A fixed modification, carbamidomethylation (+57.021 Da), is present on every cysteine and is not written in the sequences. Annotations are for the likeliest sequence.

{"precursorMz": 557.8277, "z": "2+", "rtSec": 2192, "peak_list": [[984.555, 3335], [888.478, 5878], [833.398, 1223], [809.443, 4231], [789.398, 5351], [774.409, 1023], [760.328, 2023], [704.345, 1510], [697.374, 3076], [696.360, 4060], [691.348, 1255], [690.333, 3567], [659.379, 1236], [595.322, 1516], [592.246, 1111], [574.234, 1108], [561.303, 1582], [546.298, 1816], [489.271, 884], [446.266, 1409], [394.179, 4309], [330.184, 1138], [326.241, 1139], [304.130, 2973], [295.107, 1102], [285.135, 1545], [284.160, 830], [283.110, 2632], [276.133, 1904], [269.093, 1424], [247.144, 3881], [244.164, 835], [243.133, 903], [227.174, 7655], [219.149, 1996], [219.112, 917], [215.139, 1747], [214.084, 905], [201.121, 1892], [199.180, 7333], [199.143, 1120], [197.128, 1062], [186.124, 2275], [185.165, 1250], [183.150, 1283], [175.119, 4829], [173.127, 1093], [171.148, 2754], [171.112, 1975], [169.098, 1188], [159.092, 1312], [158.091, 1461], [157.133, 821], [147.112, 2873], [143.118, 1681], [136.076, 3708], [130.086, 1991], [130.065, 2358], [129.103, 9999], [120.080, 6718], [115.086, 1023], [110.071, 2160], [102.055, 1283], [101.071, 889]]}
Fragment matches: 175.119 (y1), 446.266 (y4), 561.303 (y5), 690.333 (y6), 789.398 (y7), 888.478 (y8), 227.174 (b2), 326.241 (b3), 158.091 (y1-17), 984.555 (y9-17), 199.180 (a2), 102.055 (imm E)
Plausible peptides: {"LLVVEDLSAR": "almost certain, 99%"}
Monoisotopic mass: 1113.6394 Da
Precursor mass error: +1.3 ppm
Backbone bonds with an ion: 6 of 9
Precursor neutral mass: 1113.641 Da
Order not shown by the fragments: L7-A9
Likely interfering peptide: FHGYSPAVVTGKPIDLGGSLGR, 4+, precursor 557.80. Ions: 489.271 (y5), 546.298 (y6), 592.246 (b5), 659.379 (y7), 774.409 (y8)

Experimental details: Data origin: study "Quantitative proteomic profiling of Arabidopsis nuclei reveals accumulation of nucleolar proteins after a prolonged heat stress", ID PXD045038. Sample origin: Arabidopsis thaliana. Recorded for this sample: strain: Col-0; material: seedling nuclei; time: 15-day-old seedlings; medium: MS medium with 1% sucrose; extract: nuclear protein extract. Digest: trypsin. Instrument | Q Exactive Plus.